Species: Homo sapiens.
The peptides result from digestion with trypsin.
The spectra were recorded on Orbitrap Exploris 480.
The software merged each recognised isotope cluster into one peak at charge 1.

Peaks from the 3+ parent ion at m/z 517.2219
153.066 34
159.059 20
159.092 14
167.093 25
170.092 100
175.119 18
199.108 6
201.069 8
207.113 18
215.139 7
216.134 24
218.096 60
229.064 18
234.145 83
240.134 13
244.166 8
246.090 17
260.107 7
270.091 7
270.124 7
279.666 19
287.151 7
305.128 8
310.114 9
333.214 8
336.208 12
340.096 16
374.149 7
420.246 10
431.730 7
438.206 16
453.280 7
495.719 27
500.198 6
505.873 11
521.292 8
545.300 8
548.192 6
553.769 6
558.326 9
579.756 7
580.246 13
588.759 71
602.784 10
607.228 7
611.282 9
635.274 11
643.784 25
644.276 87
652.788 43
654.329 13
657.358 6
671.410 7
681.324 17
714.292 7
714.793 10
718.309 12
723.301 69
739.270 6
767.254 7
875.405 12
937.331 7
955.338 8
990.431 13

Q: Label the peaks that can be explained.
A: 234.145 is y2 +SK; 333.214 is y3 +V; 420.246 is y4 +S; 521.292 is y5 +T; 681.324 is y6 +C(cam); 875.405 is y7 +H(cam); 438.206 is y7(2+); 990.431 is y8 +D; 495.719 is y8(2+); 588.759 is y9(2+) +W; 652.788 is y10(2+) +Q; 718.309 is y11(2+) +M; 246.090 is b2 +NM; 374.149 is b3 +Q; 216.134 is y2-18; 579.756 is y9-18(2+); 580.246 is y9-17(2+); 643.784 is y10-18(2+); 644.276 is y10-17(2+); 229.064 is b2-17; 218.096 is a2; 260.107 is MQ internal; 310.114 is DH(cam) internal; 159.092 is W immonium

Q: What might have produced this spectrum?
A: NMQWDH(cam)C(cam)TSVSK, highly likely, 90%